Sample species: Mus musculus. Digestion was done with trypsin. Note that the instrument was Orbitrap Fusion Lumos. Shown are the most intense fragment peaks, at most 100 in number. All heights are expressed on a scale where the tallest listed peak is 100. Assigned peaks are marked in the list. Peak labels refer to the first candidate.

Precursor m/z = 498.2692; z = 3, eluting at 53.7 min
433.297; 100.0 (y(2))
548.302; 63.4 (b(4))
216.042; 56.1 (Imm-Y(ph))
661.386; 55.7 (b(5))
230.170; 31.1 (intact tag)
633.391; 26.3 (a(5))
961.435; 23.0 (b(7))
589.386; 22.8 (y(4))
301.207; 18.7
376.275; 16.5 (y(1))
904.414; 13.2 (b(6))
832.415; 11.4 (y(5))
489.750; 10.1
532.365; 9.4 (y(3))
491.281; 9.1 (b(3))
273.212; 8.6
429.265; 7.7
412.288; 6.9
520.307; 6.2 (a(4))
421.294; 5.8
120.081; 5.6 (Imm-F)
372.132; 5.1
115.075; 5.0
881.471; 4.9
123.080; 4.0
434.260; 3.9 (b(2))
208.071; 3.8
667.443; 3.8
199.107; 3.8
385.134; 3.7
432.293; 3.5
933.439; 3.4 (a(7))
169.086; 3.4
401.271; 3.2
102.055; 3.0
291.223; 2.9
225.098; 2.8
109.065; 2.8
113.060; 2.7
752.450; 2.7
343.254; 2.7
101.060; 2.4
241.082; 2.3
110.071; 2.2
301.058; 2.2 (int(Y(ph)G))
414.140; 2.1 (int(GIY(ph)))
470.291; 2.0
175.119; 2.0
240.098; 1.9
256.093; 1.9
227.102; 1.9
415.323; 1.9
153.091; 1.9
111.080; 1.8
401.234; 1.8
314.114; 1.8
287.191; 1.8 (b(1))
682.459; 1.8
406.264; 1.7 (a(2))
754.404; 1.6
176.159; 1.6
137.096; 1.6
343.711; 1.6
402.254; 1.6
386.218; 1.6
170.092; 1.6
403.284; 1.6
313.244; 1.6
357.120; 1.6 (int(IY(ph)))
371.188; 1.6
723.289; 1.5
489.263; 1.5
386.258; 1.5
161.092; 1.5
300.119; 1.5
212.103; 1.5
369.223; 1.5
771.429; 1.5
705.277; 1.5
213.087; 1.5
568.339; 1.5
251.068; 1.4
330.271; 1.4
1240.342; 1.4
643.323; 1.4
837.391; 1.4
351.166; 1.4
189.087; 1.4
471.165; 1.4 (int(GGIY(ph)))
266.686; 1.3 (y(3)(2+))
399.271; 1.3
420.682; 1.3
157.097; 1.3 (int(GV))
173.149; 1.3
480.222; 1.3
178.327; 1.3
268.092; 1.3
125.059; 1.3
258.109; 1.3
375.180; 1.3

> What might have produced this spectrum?
#1 (tmt)-GFGGIY(ph)GVGK(tmt) (99%)

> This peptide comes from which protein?
Probable aminopeptidase NPEPL1 (Npepl1, Q6NSR8), residues 224 to 233.

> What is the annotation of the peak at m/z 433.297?
m/z 433.297 is y(2): the last 2 residues (GK), charge 1+.

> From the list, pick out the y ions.
y1, y2, y3, y4 and y5.

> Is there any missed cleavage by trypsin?
Missed sites: 0.